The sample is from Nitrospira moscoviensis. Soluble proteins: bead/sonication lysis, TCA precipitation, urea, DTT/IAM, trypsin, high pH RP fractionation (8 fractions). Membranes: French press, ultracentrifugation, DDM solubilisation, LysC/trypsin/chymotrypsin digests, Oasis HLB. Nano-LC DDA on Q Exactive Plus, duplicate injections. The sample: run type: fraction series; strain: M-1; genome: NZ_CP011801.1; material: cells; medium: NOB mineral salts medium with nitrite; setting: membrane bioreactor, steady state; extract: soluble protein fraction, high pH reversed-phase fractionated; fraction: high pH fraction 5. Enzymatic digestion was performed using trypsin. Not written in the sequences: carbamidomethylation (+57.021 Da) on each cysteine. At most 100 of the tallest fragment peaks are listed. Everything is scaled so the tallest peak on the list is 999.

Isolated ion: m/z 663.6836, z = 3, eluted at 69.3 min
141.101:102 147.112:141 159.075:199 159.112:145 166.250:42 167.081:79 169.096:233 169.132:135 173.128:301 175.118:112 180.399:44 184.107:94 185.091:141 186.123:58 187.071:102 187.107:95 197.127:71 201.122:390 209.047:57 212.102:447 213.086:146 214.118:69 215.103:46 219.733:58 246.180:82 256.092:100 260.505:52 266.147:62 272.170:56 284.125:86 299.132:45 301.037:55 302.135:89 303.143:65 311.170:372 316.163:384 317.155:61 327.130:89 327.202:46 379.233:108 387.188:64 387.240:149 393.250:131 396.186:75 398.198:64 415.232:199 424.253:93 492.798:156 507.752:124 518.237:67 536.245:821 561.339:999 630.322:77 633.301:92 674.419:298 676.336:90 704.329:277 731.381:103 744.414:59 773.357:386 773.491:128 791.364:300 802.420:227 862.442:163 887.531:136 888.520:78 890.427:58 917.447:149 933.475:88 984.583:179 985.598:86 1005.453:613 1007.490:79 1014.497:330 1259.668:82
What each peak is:
- 147.112: y1+ +K
- 246.180: y2+ +V
- 393.250: y3+ +F
- 197.127: y3++
- 561.339: y5+ +PA
- 674.419: y6+ +I
- 773.491: y7+ +V
- 887.531: y8+ +N
- 984.583: y9+ +P
- 492.798: y9++
- 536.245: b4+
- 633.301: b5+ +P
- 317.155: b5++
- 704.329: b6+ +A
- 791.364: b7+ +S
- 396.186: b7++
- 890.427: b8+ +V
- 1005.453: b9+ +D
- 303.143: b2-NH3+
- 518.237: b4-H2O+
- 773.357: b7-H2O+
- 387.188: b7-H2O++
- 676.336: a6+
- 862.442: a8+
- 141.101: int(PA-CO)
- 159.075: int(AS)
- 159.112: int(SV-CO)
- 169.096: int(PA)
- 184.107: int(PN-CO)
- 185.091: int(DP-CO)
- 186.123: int(NV-CO)
- 187.107: int(SV)
- 212.102: int(PN)
- 213.086: int(DP)
- 214.118: int(NV)
- 215.103: int(VD)
- 284.125: int(DPA)
- 302.135: int(SVD)
- 311.170: int(PNV)
- 316.163: int(PAF)
- 327.130: int(DPN)
- 327.202: int(NVI)
- 415.232: int(PAFV)
- 424.253: int(PNVI)
Top candidate: YRTDPASVDPNVIPAFVK (confidence 0.99)
Modifications: none
Calculated monoisotopic mass: 1988.0367 Da
Precursor mass error: -3.9 ppm
Matched intensity: 71%
Likely also present: TVLPDAGIEAWR [z=2] - y1+ 175.118, b2+ 201.122, y6+ 731.381, y7+ 802.420, y8+ 917.447, y9+ 1014.497